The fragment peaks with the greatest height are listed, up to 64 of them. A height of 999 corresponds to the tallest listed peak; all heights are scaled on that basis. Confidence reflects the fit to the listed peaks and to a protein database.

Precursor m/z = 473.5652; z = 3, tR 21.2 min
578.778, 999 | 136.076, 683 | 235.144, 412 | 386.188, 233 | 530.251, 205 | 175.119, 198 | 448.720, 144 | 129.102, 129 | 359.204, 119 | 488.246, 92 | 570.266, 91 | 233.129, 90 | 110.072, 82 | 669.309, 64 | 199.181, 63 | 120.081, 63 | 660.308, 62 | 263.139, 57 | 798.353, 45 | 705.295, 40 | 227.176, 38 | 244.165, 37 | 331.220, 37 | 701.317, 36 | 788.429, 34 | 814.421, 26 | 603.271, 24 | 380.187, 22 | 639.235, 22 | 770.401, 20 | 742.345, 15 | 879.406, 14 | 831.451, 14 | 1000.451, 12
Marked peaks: 175.119 (y1 +R), 359.204 (y3 +PS), 488.246 (y4 +E), 603.271 (y5 +D), 380.187 (y6++ +R), 448.720 (y7++ +H), 530.251 (y8++ +Y), 578.778 (y9++ +P), 386.188 (y9+++), 263.139 (b2 +VY), 660.308 (b5 +PYH), 742.345 (y6-NH3), 879.406 (y7-NH3), 570.266 (b9-H2O++), 235.144 (a2), 669.309 (int PYHRD), 798.353 (int PYHRDE), 110.072 (Imm-H), 136.076 (Imm-Y)
Proposed sequence: VYPYHRDEPSR
Match probability: 99%
Modified residues: none
Molecular formula: C63H91N19O19
Monoisotopic mass: 1417.6739 Da
Precursor error: -0.1 ppm
Share of listed intensity explained: 84%
Protein match: YLP motif-containing protein 1 (Ylpm1, D3YWX2)
Species: Mus musculus

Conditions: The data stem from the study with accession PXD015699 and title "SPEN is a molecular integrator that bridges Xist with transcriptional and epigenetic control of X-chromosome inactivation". Biological source: Mus musculus. Nuclear extracts from 50 million cells, sonication and Benzonase digestion, overnight GFP-trap magnetic agarose immunoprecipitation, five washes. Recorded for this sample: material: nuclear extract; extract: GFP-trap immunoprecipitate. Enzymatic digestion was performed using trypsin. For these measurements the instrument was Q Exactive HF-X and fragmentation was done by HCD.